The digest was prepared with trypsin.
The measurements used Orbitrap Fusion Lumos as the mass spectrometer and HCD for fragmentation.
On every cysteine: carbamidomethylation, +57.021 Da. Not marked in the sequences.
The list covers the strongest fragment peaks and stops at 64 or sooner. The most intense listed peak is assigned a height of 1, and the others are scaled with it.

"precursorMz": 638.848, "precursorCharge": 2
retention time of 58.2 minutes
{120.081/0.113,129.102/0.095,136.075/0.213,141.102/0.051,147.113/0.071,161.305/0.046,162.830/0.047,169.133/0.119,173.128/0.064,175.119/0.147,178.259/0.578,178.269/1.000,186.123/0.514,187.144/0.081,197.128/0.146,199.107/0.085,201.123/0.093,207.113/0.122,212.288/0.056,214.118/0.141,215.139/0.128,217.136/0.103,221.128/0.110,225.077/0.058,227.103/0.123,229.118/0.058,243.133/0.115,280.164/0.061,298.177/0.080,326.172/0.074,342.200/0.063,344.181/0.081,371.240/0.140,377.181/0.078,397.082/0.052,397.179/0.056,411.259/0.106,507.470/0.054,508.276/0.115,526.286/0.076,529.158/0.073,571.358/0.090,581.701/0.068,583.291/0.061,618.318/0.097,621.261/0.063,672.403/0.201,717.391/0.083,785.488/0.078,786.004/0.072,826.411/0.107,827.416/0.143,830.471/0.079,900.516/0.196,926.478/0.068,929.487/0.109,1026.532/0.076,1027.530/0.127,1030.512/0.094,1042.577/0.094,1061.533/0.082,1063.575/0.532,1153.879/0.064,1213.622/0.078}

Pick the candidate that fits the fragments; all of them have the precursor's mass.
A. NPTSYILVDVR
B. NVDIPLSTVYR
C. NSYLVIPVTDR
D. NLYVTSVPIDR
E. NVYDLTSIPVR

Choose E, NVYDLTSIPVR.

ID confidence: 99%
Peaks accounted for: 136.08: imm Y | 175.12: y1 | 186.12: a2 | 214.12: b2 | 280.16: SIP-H2O internal | 298.18: SIP internal | 371.24: y3 | 377.18: b3 | 571.36: y5 | 672.40: y6 | 785.49: y7 | 900.52: y8 | 1063.58: y9